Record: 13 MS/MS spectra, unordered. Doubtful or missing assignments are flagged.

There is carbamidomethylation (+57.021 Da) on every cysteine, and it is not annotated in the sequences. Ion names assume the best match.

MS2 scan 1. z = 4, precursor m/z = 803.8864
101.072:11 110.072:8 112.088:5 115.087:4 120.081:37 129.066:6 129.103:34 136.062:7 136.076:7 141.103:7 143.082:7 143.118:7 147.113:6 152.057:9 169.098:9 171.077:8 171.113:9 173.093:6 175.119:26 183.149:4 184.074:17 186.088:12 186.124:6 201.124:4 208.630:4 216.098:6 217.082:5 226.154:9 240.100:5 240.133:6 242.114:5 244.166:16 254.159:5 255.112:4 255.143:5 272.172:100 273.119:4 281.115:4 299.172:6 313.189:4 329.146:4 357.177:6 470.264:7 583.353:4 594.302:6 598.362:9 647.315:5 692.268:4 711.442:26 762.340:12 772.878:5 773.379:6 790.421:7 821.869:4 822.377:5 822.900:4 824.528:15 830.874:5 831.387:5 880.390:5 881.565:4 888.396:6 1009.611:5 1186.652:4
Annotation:
| m/z | ion |
|---|---|
| 147.11 | y1 |
| 244.17 | y2 |
| 692.27 | y6 |
| 888.40 | y8 |
| 598.36 | b6 |
| 711.44 | b7 |
| 824.53 | b8 |
| 1009.61 | b10 |
| 129.10 | y1-H2O |
| 226.15 | y2-H2O |
| 313.19 | y3-H3PO4 |
| 594.30 | y6-H3PO4 |
| 790.42 | y8-H3PO4 |
| 830.87 | y16-H3PO4^2+ |
| 880.39 | y17-H3PO4^2+ |
| 141.10 | b3-H2O^2+ |
| 273.12 | GQS internal |
| 299.17 | LGQ internal |
| 357.18 | GLDA internal |
| 101.07 | imm. Q |
| 110.07 | imm. H |
Call: KLGLDAILGQSSTAVSNTDGKTS[Phospho]PVGSHS[Phospho]PK
Certainty: weak, 55%
Close rivals: KLGLDAILGQSSTAVSNTDGKT[Phospho]SPVGSHS[Phospho]PK (very weak, 10%); KLGLDAILGQSSTAVS[Phospho]NTDGKTSPVGSHS[Phospho]PK (very weak, 10%); KLGLDAILGQSSTAVSNT[Phospho]DGKTSPVGSHS[Phospho]PK (very weak, 5%)
Precursor neutral mass: 3211.516 Da

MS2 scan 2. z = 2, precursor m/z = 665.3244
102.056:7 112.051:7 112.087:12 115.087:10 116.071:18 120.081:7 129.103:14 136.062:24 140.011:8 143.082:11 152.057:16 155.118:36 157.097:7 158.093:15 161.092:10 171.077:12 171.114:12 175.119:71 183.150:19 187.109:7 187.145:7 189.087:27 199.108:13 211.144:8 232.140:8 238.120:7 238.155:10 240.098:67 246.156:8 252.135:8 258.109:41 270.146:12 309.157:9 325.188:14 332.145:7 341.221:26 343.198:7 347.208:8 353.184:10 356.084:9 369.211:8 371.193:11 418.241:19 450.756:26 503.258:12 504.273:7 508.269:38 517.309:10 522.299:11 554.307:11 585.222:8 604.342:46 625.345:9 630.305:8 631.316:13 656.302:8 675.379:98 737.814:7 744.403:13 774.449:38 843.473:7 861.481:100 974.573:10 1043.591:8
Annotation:
| m/z | ion |
|---|---|
| 175.12 | y1 |
| 246.16 | y2 |
| 347.21 | y3 |
| 418.24 | y4 |
| 517.31 | y5 |
| 604.34 | y6 |
| 675.38 | y7 |
| 774.45 | y8 |
| 861.48 | y9 |
| 189.09 | b2 |
| 356.08 | b3 |
| 158.09 | y1-NH3 |
| 843.47 | y9-H2O |
| 1043.59 | y11-H3PO4 |
| 522.30 | y11-H3PO4^2+ |
| 171.08 | b2-H2O |
| 258.11 | b3-H3PO4 |
| 371.19 | b4-H3PO4 |
| 161.09 | a2 |
| 171.11 | VA internal |
| 187.11 | SV internal |
| 343.20 | VATA internal |
| 112.09 | imm. R-NH3 |
Call: STS[Phospho]ISVASVATAR
Certainty: very strong, 98%
Close rivals: none in contention
Chemical formula: C51H93N16O23P
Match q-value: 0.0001
Precursor neutral mass: 1328.634 Da
Residues whose order the peaks leave open: S1-T2

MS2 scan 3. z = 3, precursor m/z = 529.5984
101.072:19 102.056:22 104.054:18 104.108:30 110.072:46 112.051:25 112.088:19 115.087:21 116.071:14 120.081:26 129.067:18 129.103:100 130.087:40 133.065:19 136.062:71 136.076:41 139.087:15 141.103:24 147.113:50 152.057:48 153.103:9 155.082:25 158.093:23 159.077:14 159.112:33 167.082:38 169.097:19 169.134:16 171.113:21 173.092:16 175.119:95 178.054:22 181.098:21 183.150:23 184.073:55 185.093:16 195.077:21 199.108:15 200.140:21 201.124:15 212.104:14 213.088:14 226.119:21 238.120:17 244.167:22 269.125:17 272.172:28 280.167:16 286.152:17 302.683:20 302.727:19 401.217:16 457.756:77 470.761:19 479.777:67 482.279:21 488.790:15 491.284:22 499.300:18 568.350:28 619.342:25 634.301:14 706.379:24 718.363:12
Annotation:
| m/z | ion |
|---|---|
| 147.11 | y1 |
| 491.28 | y5 |
| 619.34 | y7 |
| 706.38 | y8 |
| 129.10 | y1-H2O |
| 130.09 | y1-NH3 |
| 634.30 | b6-H2O |
Call: KVSGVT[Phospho]ASASGATSGVK
Certainty: very weak, 30%
Close rivals: KVS[Phospho]GVTASASGATSGVK (very weak, 30%); KVSGVTAS[Phospho]ASGATSGVK (very weak, 25%)
Precursor neutral mass: 1585.773 Da

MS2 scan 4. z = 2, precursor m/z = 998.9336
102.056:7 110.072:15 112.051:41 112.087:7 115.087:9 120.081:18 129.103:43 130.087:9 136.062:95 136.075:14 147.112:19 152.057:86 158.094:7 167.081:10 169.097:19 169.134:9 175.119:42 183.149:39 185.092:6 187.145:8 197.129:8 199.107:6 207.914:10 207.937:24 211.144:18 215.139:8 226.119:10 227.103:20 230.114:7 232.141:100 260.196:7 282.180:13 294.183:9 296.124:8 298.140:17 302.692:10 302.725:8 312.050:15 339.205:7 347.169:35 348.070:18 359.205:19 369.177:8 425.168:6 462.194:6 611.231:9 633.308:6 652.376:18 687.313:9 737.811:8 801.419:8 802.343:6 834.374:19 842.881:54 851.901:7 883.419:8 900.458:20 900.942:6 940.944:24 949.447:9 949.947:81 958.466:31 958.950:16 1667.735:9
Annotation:
| m/z | ion |
|---|---|
| 175.12 | y1 |
| 232.14 | y2 |
| 347.17 | y3 |
| 462.19 | y4 |
| 215.14 | b2 |
| 158.09 | y1-NH3 |
| 687.31 | y6-H3PO4 |
| 802.34 | y7-H3PO4 |
| 737.81 | y14-H3PO4^2+ |
| 842.88 | y16-H3PO4^2+ |
| 197.13 | b2-H2O |
| 294.18 | b3-H2O |
| 834.37 | b16-H3PO4^2+ |
| 187.15 | a2 |
| 949.95 | precursor-H3PO4^2+ |
| 282.18 | PIA internal |
| 339.21 | PIAG internal |
| 102.06 | imm. E |
| 112.09 | imm. R-NH3 |
Call: LTPIAGSEVNDDRS[Phospho]DDGR
Certainty: strong, 90%
Close rivals: none in contention
Chemical formula: C76H126N25O36P
Precursor neutral mass: 1995.853 Da
Residues whose order the peaks leave open: L1-T2, P3-S14

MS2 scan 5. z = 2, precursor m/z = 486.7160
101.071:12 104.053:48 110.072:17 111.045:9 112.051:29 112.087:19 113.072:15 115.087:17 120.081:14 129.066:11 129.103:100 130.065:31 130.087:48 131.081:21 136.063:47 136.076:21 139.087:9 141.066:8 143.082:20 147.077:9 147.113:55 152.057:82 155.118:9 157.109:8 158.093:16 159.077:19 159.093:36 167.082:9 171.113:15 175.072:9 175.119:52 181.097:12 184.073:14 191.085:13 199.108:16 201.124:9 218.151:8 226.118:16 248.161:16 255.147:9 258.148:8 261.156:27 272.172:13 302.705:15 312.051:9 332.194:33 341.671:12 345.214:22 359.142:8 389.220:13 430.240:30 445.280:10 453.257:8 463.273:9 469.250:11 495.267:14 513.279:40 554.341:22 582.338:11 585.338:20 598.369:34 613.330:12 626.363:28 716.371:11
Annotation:
| m/z | ion |
|---|---|
| 147.11 | y1 |
| 261.16 | y2 |
| 332.19 | y3 |
| 445.28 | y4 |
| 159.08 | b2 |
| 129.10 | y1-H2O |
| 130.09 | y1-NH3 |
| 585.34 | y6-H3PO4 |
| 716.37 | y7-H3PO4 |
| 141.07 | b2-H2O |
| 359.14 | b4-H3PO4 |
| 131.08 | a2 |
| 104.05 | imm. M |
Call: ASMS[Phospho]AIANK
Certainty: very strong, 98%
Close rivals: none in contention
Chemical formula: C36H66N11O16PS
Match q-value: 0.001
Precursor neutral mass: 971.417 Da
Residues whose order the peaks leave open: A1-S2, M3-A5

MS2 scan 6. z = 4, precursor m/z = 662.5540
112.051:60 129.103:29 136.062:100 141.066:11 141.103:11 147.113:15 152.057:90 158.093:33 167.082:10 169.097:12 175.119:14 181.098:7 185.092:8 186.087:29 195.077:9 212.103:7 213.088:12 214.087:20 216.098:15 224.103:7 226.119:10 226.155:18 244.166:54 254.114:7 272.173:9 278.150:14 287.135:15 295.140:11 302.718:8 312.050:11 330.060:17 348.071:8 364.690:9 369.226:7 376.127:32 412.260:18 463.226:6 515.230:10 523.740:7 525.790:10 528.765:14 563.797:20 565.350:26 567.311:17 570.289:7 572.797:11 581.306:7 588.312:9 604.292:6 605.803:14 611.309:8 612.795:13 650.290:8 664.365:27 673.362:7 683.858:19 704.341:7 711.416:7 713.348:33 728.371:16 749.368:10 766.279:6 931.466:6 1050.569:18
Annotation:
| m/z | ion |
|---|---|
| 147.11 | y1 |
| 244.17 | y2 |
| 412.26 | y4 |
| 711.42 | y7 |
| 1050.57 | y10 |
| 525.79 | y10^2+ |
| 713.35 | y13^2+ |
| 186.09 | b2 |
| 287.14 | b3 |
| 766.28 | b7 |
| 129.10 | y1-H2O |
| 226.16 | y2-H2O |
| 567.31 | y11-H3PO4^2+ |
| 664.37 | y13-H3PO4^2+ |
| 704.34 | y13-H2O^2+ |
| 158.09 | a2 |
| 376.13 | PPT[Phospho] internal |
Call: NATSS[Phospho]PQVTNAAPPT[Phospho]PNQGNKPAPK
Certainty: moderate, 70%
Close rivals: NATS[Phospho]SPQVTNAAPPT[Phospho]PNQGNKPAPK (very weak, 10%); NATSSPQVT[Phospho]NAAPPT[Phospho]PNQGNKPAPK (very weak, 5%)
Precursor neutral mass: 2646.187 Da

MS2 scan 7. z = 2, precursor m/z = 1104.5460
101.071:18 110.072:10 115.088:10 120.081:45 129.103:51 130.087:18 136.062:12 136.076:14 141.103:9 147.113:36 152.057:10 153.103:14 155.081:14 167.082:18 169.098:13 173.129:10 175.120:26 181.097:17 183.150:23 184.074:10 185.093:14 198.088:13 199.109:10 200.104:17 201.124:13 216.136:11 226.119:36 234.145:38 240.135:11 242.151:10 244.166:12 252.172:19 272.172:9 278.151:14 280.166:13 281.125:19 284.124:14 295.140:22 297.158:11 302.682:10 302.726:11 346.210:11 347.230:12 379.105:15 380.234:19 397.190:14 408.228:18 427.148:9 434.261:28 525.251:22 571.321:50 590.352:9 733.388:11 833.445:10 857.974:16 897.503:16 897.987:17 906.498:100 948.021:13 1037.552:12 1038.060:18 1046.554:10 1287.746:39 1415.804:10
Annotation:
| m/z | ion |
|---|---|
| 147.11 | y1 |
| 234.15 | y2 |
| 347.23 | y3 |
| 434.26 | y4 |
| 590.35 | y6 |
| 1287.75 | y12 |
| 1415.80 | y13 |
| 857.97 | y16^2+ |
| 906.50 | y17^2+ |
| 129.10 | y1-H2O |
| 130.09 | y1-NH3 |
| 216.14 | y2-H2O |
| 897.99 | y17-NH3^2+ |
| 948.02 | y18-H3PO4^2+ |
| 198.09 | b2-H2O |
| 379.11 | b3-H2O |
| 101.07 | a1 |
| 297.16 | AQP internal |
| 397.19 | PPMA internal |
| 525.25 | PPMAQ internal |
| 120.08 | imm. F |
Call: QST[Phospho]PPMAQPTRPVFGVSLSK
Certainty: strong, 90%
Close rivals: QS[Phospho]TPPMAQPTRPVFGVSLSK (very weak, 10%)
Chemical formula: C94H155N26O31PS
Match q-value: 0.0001
Precursor neutral mass: 2207.077 Da
Residues whose order the peaks leave open: Q1-T3, P5-A7, P9-F14, G15-V16

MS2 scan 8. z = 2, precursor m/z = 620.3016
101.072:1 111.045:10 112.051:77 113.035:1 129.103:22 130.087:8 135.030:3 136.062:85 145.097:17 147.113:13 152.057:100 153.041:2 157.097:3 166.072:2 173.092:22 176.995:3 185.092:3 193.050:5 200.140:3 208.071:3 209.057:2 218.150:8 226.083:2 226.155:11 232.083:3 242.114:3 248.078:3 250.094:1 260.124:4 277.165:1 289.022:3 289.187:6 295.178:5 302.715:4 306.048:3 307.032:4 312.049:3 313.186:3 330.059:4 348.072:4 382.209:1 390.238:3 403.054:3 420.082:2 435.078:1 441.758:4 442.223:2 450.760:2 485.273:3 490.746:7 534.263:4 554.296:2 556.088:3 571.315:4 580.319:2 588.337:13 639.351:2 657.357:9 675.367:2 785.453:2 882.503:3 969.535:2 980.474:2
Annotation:
| m/z | ion |
|---|---|
| 147.11 | y1 |
| 218.15 | y2 |
| 289.19 | y3 |
| 390.24 | y4 |
| 588.34 | y6 |
| 442.22 | y8^2+ |
| 980.47 | y9 |
| 490.75 | y9^2+ |
| 534.26 | y10^2+ |
| 173.09 | b2 |
| 260.12 | b3 |
| 485.27 | b5 |
| 129.10 | y1-H2O |
| 130.09 | y1-NH3 |
| 200.14 | y2-H2O |
| 657.36 | y7-H3PO4 |
| 785.45 | y8-H3PO4 |
| 882.50 | y9-H3PO4 |
| 441.76 | y9-H3PO4^2+ |
| 969.54 | y10-H3PO4 |
| 242.11 | b3-H2O |
| 554.30 | b6-H3PO4 |
| 145.10 | a2 |
| 571.32 | precursor-H3PO4^2+ |
| 295.18 | SPK-H2O internal |
| 313.19 | SPK internal |
Call: TASPKS[Phospho]PTTAAK
Certainty: very strong, 99%
Close rivals: none in contention
Chemical formula: C49H87N14O21P
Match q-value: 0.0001
Precursor neutral mass: 1238.589 Da
Residues whose order the peaks leave open: T1-A2, P7-T8

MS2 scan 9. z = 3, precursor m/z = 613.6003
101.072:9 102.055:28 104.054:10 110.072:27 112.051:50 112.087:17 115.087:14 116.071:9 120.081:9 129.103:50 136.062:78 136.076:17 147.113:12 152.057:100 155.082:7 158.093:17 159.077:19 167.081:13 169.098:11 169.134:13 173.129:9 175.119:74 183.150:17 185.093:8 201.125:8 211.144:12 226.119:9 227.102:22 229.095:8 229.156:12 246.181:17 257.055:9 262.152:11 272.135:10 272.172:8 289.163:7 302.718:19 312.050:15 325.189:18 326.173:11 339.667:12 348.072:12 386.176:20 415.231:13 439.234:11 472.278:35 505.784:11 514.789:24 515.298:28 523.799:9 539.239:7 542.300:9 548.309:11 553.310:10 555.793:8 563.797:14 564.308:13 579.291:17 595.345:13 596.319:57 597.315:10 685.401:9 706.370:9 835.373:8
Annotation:
| m/z | ion |
|---|---|
| 147.11 | y1 |
| 548.31 | y5 |
| 706.37 | y7 |
| 129.10 | y1-H2O |
| 835.37 | b8-H3PO4 |
| 102.06 | imm. E |
| 110.07 | imm. H |
Call: HGIAES[Phospho]EEEASASSNLK
Certainty: strong, 85%
Close rivals: none in contention
Chemical formula: C71H116N21O34P
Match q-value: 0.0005
Precursor neutral mass: 1837.779 Da
Residues whose order the peaks leave open: H1-A10, S11-A12, S13-L16

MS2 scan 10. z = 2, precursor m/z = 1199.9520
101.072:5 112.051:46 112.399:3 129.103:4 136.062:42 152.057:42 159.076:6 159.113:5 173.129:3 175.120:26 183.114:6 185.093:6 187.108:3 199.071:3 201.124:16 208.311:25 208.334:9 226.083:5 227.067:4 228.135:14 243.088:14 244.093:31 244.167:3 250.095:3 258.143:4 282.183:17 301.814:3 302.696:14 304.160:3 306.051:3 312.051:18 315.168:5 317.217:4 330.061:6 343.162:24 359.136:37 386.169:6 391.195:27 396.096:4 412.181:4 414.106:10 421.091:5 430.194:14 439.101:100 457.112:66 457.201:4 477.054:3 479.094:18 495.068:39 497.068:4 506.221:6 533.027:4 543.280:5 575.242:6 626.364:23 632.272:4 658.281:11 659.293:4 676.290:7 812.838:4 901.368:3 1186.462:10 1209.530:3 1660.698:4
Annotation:
| m/z | ion |
|---|---|
| 175.12 | y1 |
| 304.16 | y2 |
| 391.20 | y3 |
| 506.22 | y4 |
| 201.12 | b2 |
| 543.28 | b5 |
| 575.24 | y5-H3PO4 |
| 676.29 | y6-H3PO4 |
| 183.11 | b2-H2O |
| 282.18 | b3-H2O |
| 173.13 | a2 |
| 101.07 | imm. Q |
Call: ISVQDPS[Phospho]SNATSDNETS[Phospho]DSER
Certainty: very weak, 25%
Close rivals: ISVQDPSSNATS[Phospho]DNETS[Phospho]DSER (very weak, 25%); ISVQDPSSNAT[Phospho]SDNETS[Phospho]DSER (very weak, 15%); ISVQDPSS[Phospho]NATSDNETS[Phospho]DSER (very weak, 15%)
Precursor neutral mass: 2397.889 Da

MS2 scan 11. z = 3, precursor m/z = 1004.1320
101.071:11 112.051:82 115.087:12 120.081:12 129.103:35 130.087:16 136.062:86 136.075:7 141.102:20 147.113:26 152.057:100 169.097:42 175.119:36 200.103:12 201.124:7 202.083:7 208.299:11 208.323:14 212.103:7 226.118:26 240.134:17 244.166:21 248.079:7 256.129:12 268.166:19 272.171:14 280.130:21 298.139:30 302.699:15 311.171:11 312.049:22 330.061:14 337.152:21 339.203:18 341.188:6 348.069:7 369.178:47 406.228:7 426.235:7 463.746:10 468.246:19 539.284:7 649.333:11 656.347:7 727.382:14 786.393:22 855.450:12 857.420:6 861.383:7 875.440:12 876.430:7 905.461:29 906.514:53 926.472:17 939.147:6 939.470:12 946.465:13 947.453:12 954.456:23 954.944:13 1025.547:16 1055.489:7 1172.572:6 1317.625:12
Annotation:
| m/z | ion |
|---|---|
| 147.11 | y1 |
| 244.17 | y2 |
| 786.39 | y7 |
| 656.35 | b6 |
| 727.38 | b7 |
| 855.45 | b8 |
| 926.47 | b9 |
| 463.75 | b9^2+ |
| 1025.55 | b10 |
| 649.33 | b13^2+ |
| 129.10 | y1-H2O |
| 130.09 | y1-NH3 |
| 101.07 | imm. Q |
Call: RNSAQVAQAVSNASAAQTNSST[Phospho]PTQDTPK
Certainty: very weak, 35%
Close rivals: RNSAQVAQAVSNASAAQTNS[Phospho]STPTQDTPK (very weak, 20%); RNSAQVAQAVSNASAAQTNSS[Phospho]TPTQDTPK (very weak, 15%); RNSAQVAQAVSNASAAQT[Phospho]NSSTPTQDTPK (very weak, 5%)
Precursor neutral mass: 3009.374 Da

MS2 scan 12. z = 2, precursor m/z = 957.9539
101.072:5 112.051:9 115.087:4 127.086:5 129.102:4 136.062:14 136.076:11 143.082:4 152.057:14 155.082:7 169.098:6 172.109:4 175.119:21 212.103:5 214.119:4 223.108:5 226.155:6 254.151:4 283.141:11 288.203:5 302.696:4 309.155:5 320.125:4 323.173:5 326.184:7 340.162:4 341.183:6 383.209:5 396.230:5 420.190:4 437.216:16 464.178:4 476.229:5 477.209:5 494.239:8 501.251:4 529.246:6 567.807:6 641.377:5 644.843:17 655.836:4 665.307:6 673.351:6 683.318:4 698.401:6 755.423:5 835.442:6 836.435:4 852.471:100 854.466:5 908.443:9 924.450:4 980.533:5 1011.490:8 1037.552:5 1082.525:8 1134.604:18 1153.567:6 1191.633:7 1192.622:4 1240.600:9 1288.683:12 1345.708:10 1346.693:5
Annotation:
| m/z | ion |
|---|---|
| 175.12 | y1 |
| 288.20 | y2 |
| 641.38 | y5 |
| 698.40 | y6 |
| 755.42 | y7 |
| 852.47 | y8 |
| 980.53 | y9 |
| 1037.55 | y10 |
| 1134.60 | y11 |
| 567.81 | y11^2+ |
| 1191.63 | y12 |
| 1288.68 | y13 |
| 644.84 | y13^2+ |
| 1345.71 | y14 |
| 673.35 | y14^2+ |
| 835.44 | y8-NH3 |
| 254.15 | b3-H2O |
| 341.18 | b4-H3PO4 |
| 529.25 | b6-H3PO4 |
| 683.32 | b8-H3PO4 |
| 127.09 | GP-CO internal |
| 155.08 | GP internal |
| 212.10 | GPG internal |
| 283.14 | PGQ internal |
| 309.16 | GPGP internal |
| 340.16 | GPGQ internal |
| 437.22 | PGPGQ internal |
| 494.24 | PGQPGG internal |
| 101.07 | imm. Q |
Call: ASLS[Phospho]MGPGPGQPGGPQQIR
Certainty: moderate, 70%
Close rivals: AS[Phospho]LSMGPGPGQPGGPQQIR (very weak, 15%)
Precursor neutral mass: 1913.893 Da

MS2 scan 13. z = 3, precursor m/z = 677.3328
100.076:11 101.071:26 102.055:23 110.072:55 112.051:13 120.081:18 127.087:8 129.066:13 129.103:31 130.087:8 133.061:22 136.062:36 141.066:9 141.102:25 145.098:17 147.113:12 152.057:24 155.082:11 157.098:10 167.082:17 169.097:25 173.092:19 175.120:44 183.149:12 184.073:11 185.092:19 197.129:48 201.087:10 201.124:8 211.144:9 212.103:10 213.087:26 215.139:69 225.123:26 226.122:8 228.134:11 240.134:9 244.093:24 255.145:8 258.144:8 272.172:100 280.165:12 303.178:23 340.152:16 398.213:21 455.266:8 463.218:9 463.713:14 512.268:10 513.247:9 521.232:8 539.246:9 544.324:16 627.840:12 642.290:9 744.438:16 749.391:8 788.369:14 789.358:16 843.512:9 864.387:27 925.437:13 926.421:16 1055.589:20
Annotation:
| m/z | ion |
|---|---|
| 175.12 | y1 |
| 303.18 | y2 |
| 544.32 | y4 |
| 744.44 | y6 |
| 843.51 | y7 |
| 1055.59 | y9 |
| 539.25 | b6-H3PO4 |
| 749.39 | b8-H3PO4 |
| 101.07 | imm. Q |
Call: DGSPIS[Phospho]PIQPDVTVLQQR
Certainty: weak, 55%
Close rivals: DGS[Phospho]PISPIQPDVTVLQQR (very weak, 35%)
Precursor neutral mass: 2028.977 Da

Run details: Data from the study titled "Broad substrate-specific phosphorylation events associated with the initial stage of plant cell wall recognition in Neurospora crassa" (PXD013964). Sample: Neurospora crassa. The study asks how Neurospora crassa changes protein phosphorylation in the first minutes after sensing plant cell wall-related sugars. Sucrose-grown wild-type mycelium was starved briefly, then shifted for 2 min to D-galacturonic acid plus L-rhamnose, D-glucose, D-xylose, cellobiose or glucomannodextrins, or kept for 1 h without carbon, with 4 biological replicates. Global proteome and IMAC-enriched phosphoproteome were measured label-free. The proteins had been digested by trypsin. The spectra were recorded on Q Exactive.